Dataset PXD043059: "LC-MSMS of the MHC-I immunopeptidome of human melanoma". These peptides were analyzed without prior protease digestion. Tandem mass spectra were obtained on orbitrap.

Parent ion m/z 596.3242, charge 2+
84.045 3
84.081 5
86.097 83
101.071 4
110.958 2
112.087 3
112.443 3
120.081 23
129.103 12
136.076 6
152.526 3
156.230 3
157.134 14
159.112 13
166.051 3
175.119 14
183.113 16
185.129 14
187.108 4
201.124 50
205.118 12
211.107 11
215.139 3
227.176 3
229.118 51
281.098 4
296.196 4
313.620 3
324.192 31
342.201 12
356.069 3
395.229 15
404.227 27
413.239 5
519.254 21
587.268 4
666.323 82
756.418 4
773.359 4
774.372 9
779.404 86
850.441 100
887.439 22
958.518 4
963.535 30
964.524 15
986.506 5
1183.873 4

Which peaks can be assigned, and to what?
84.045 E-H2O immonium | 86.097 L/I immonium | 101.071 Q immonium | 112.087 R-NH3 immonium | 120.081 F immonium | 157.134 int IA-CO | 175.119 y1 | 185.129 int IA | 201.124 a2 | 211.107 b2-H2O | 229.118 b2 | 324.192 b3-H2O | 342.201 b3 | 395.229 b4-H2O | 404.227 y3 | 413.239 b4 | 519.254 y4 | 666.323 y5 | 779.404 y6 | 850.441 y7 | 963.535 y8

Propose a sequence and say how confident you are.
EVIALFDQTR
Confidence in the match: secure, 99%

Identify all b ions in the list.
b2, b3 and b4.

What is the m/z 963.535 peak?
m/z 963.535 is y8: the last 8 residues (IALFDQTR), charge 1+.

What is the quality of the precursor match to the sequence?
Expected m/z 596.3220; deviation +3.6 ppm.